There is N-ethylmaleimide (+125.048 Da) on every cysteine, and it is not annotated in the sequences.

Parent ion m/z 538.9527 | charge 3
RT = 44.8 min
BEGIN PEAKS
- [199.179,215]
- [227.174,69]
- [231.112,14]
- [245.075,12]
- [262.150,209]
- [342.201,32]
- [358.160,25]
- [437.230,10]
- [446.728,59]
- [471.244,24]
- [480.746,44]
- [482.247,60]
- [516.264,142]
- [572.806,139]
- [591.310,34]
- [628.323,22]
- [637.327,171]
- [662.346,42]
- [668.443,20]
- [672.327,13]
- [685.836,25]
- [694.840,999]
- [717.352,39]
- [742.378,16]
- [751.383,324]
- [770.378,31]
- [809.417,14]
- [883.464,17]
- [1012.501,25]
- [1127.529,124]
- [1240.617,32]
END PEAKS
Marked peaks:
694.84 → y13^2
751.38 → y14^2
199.18 → a2
262.15 → y2
637.33 → y12^2
516.26 → y10^2
572.81 → y11^2
227.17 → b2
480.75 → y9^2
717.35 → y7
342.20 → b3
685.84 → y13-18^2
358.16 → LDE internal
471.24 → b4
628.32 → y12-18^2
742.38 → y14-18^2
245.08 → DE internal
437.23 → y8^2
First choice: ILDELASRPGSVDSR, 0.99
Error: -0.6 ppm
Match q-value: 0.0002
Precursor neutral mass: 1613.836 Da

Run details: The study covers Yarrowia lipolytica and Rhodotorula toruloides. Sample conditions: strain: IFO0880; material: cells; method: label-free data-dependent acquisition, Orbitrap Fusion Lumos. Digestion enzyme: trypsin. Fragmentation was done with HCD.